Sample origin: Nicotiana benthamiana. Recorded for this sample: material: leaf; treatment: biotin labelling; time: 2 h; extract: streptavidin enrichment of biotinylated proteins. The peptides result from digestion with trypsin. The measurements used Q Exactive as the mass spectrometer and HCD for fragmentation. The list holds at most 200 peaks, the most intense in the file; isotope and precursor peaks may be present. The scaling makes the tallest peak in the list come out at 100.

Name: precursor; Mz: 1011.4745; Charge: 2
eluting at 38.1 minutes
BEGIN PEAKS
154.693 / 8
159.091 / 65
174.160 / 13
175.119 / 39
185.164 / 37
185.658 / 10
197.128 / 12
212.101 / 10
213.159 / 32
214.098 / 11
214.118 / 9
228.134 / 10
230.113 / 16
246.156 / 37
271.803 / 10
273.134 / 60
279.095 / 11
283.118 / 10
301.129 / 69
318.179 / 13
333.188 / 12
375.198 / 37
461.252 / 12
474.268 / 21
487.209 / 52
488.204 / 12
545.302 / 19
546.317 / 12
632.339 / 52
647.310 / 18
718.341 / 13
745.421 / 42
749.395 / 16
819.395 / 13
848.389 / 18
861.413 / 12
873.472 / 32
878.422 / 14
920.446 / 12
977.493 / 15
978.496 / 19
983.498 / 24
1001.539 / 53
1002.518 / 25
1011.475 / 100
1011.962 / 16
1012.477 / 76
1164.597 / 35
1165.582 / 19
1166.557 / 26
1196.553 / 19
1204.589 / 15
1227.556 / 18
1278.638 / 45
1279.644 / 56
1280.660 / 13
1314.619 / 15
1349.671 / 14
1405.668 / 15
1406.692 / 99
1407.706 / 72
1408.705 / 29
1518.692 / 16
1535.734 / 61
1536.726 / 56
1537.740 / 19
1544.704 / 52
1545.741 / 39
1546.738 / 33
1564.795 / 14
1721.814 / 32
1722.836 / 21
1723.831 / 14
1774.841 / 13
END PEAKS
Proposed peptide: NWWEGANYQQLSAVEAR
Confidence: near certain, 99%
Other possibilities: none in contention
Modifications: none
Formula: C90H128N26O28
Calculated monoisotopic mass: 2020.9391 Da
Cleavages seen: 15 of 16
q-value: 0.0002
Stretches of unproven order: N1-W2
Interpreted peaks: 159.091 immonium W, 175.119 y1, 246.156 y2, 273.134 a2, 283.118 b2-H2O, 301.129 b2, 375.198 y3, 474.268 y4, 487.209 b3, 545.302 y5, 632.339 y6, 745.421 y7, 861.413 y15²⁺, 873.472 y8, 1001.539 y9, 1011.475 prec²⁺, 1164.597 y10, 1278.638 y11, 1279.644 y11 iso1, 1349.671 y12, 1406.692 y13, 1407.706 y13 iso1, 1408.705 y13 iso2, 1518.692 y14-NH3, 1535.734 y14, 1536.726 y14 iso1, 1537.740 y14 iso2, 1721.814 y15